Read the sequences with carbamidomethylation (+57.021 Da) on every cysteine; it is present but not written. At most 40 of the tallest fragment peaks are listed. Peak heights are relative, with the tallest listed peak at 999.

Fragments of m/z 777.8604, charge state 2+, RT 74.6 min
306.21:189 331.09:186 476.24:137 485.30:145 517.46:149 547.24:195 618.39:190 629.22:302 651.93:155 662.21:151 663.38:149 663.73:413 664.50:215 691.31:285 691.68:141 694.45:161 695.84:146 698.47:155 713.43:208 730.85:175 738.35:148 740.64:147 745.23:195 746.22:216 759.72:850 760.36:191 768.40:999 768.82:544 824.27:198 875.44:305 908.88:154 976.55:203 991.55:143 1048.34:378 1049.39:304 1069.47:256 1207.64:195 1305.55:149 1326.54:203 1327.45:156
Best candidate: EFACATGSLTDAVGR (prob. 99%)
Chemical formula: C64H103N19O24S; Theoretical neutral mass: 1553.7144 Da; Precursor error: -5.2 ppm; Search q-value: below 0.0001; Taxon: Prymnesium parvum; Observed mass: 1553.706 Da; Stretches of unproven order: E1-A3, C4-A5, G7-S8, D11-A12, V13-R15
Assigned peaks:
306.21 189 unknown
331.09 186 y3
476.24 137 unknown
485.30 145 unknown
517.46 149 y5
547.24 195 unknown
618.39 190 y6
629.22 302 unknown
651.93 155 unknown
662.21 151 b6-H2O
663.38 149 unknown
663.73 413 unknown
664.50 215 unknown
691.31 285 unknown
691.68 141 unknown
694.45 161 unknown
695.84 146 unknown
698.47 155 unknown
713.43 208 y14²⁺ or y7-H2O
730.85 175 unknown
738.35 148 unknown
740.64 147 unknown
745.23 195 unknown
746.22 216 unknown
759.72 850 unknown
760.36 191 unknown
768.40 999 parent-H2O²⁺
768.82 544 unknown
824.27 198 b8
875.44 305 y9
908.88 154 unknown
976.55 203 y10
991.55 143 unknown
1048.34 378 unknown
1049.39 304 unknown
1069.47 256 unknown
1207.64 195 y12
1305.55 149 b13-H2O
1326.54 203 unknown
1327.45 156 unknown

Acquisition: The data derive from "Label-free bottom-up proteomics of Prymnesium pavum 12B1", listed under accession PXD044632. Species: Prymnesium parvum. Recorded for this sample: strain: 12B1; material: lyophilized cell pellet; extract: tryptic peptides (urea/SDS lysate). Digestion protease: trypsin. The mass spectrometer used was Orbitrap Fusion, with CID as the fragmentation method. The fragment scans are low resolution (about ±0.5 m/z).